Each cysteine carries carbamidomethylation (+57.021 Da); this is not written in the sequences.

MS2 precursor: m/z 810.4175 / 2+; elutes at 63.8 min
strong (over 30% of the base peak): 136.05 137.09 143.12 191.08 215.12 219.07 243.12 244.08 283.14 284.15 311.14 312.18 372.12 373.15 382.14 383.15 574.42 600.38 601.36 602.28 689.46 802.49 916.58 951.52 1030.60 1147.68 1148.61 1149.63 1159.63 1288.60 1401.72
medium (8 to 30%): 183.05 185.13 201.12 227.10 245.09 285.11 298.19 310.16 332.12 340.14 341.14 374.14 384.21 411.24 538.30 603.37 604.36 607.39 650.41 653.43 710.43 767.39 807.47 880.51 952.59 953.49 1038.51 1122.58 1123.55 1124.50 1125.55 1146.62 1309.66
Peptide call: AFLEENNLDYIIR[+10.0083]
Confidence in the match: secure, 99%
Mods: a heavy SILAC label on R13 | Matched intensity: 29% | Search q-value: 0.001 | Order taken from the database: A1-F2
What each peak is: y9 1159.63; y4 574.42; y8 1030.60; y10 1288.60; a2 191.08; y5 689.46; b2 219.07; imm Y 136.05; y11 1401.72; y7 916.58; y6 802.49; y1 185.13; b3 332.12; y2 298.19; b2-H2O 201.12; y3 411.24

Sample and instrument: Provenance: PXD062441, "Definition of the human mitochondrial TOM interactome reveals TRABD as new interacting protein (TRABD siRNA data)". The sample was prepared from Homo sapiens. Experimental condition: strain: HEK293 Flp-In T-REx; material: whole cell lysate; medium: SILAC DMEM high glucose with 10% dialyzed FBS; time: 72 h after siRNA transfection; silac mix: TRABD siRNA versus non-targeting siRNA. The peptides come from proteins digested with trypsin. The measurements used Orbitrap Ascend as the mass spectrometer and HCD for fragmentation. Expect fragment mass errors of up to 0.5 m/z.